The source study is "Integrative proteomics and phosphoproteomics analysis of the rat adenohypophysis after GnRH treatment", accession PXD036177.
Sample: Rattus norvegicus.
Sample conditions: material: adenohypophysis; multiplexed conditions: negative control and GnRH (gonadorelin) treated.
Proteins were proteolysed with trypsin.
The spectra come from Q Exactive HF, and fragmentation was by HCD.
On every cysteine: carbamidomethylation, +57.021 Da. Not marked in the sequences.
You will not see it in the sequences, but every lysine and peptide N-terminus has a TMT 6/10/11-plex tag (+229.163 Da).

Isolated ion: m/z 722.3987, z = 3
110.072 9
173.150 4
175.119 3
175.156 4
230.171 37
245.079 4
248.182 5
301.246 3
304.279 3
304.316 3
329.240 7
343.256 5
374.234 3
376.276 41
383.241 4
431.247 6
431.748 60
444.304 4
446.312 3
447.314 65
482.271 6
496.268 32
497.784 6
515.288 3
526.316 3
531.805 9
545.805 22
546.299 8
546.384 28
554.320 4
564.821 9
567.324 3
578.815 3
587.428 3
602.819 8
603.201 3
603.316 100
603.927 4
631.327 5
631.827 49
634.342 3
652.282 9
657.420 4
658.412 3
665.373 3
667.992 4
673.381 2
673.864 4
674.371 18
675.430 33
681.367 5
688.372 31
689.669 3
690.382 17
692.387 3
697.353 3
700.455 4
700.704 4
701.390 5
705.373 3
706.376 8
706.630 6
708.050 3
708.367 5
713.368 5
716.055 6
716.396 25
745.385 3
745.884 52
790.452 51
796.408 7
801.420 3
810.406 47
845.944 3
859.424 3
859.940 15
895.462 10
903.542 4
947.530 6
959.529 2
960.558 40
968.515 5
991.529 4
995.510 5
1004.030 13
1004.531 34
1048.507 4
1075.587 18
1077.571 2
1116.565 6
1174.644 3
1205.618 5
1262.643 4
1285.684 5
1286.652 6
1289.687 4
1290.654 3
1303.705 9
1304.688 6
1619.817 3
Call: KCDEVDGIDEVAK
Chance of being right: 0.99
Other contenders: n/a
Mods: only the fixed ones
Calculated monoisotopic mass: 2164.1654 Da
Mass error: +4.1 ppm
Share of listed intensity explained: 68%
Cleavages seen: 12 of 12
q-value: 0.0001
Observed mass: 2164.174 Da
Residues the ladder does not order: none
Peaks accounted for:
- 230.171: tag ion
- 245.079: int. DE
- 374.234: b(2)(2+)
- 376.276: y(1)
- 431.748: b(3)(2+)
- 447.314: y(2)
- 496.268: b(4)(2+)
- 545.805: b(5)(2+)
- 546.384: y(3)
- 587.428: b(1)
- 603.316: b(6)(2+)
- 631.827: b(7)(2+)
- 657.420: y(4)-H2O
- 675.430: y(4)
- 688.372: b(8)(2+)
- 716.396: parent-H2O(3+)
- 745.884: b(9)(2+)
- 790.452: y(5)
- 810.406: b(10)(2+)
- 859.940: b(11)(2+)
- 895.462: b(12)(2+)
- 903.542: y(6)
- 960.558: y(7)
- 991.529: b(4)
- 1075.587: y(8)
- 1174.644: y(9)
- 1205.618: b(6)
- 1262.643: b(7)
- 1285.684: y(10)-H2O
- 1303.705: y(10)
- 1619.817: b(10)